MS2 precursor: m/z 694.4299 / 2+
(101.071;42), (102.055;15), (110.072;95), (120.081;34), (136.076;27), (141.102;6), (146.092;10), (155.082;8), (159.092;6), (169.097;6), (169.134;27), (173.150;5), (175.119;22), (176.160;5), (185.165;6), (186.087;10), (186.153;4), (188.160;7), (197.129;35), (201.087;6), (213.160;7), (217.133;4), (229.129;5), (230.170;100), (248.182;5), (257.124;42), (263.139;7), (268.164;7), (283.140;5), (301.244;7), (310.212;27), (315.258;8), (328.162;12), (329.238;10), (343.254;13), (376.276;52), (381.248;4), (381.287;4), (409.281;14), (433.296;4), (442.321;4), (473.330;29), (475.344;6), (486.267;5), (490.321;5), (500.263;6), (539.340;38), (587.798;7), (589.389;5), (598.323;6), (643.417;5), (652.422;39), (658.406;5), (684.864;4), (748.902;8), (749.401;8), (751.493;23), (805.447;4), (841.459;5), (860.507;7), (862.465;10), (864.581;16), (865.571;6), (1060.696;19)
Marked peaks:
101.071: a2+
136.076: immonium Y
229.129: a3+
230.170: tag ion
257.124: b3+
268.164: int(APV)
310.212: int(PVL)
328.162: b4+
376.276: y1+
381.248: int(APVL)
409.281: int(PVLV)
539.340: y2+
652.422: y3+
751.493: y4+
864.581: y5+
1060.696: y7+
Rank 1: AGQAPVLVIYK(tmt) (near certain)
Mods: a TMT 6/10/11-plex tag on K11; Chemical formula: C63[13C]4H111N14[15N]O16; Bonds covered: 7 of 10; Measured neutral mass: 1386.845 Da; Order taken from the database: A1-Q3, P5-V6

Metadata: Source organism: Canis lupus familiaris. Protease for the digest: trypsin. Source instrument: Q Exactive Plus.